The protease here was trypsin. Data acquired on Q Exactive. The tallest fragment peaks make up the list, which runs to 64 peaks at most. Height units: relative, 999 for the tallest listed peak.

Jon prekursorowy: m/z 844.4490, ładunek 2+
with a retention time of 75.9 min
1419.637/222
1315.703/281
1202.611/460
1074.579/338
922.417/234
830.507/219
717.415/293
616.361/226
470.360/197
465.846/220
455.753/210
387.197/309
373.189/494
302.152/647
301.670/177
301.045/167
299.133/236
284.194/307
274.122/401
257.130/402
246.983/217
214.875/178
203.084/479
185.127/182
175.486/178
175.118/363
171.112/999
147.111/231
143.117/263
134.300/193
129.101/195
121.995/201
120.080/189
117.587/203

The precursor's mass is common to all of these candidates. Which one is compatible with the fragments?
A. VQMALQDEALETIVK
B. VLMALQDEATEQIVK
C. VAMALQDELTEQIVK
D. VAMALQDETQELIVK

C, sequence VAMALQDELTEQIVK. Matched b and y ions: 1 for A, 3 for B, 10 for C and 8 for D.

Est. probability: 99%
Identified fragments:
- 129.10: y1-H2O
- 143.12: a2
- 147.11: y1
- 171.11: b2
- 185.13: int. AL
- 203.08: int. AM
- 274.12: int. AMA
- 302.15: b3
- 373.19: b4
- 616.36: y5
- 717.42: y6
- 830.51: y7
- 1074.58: y9
- 1202.61: y10
- 1315.70: y11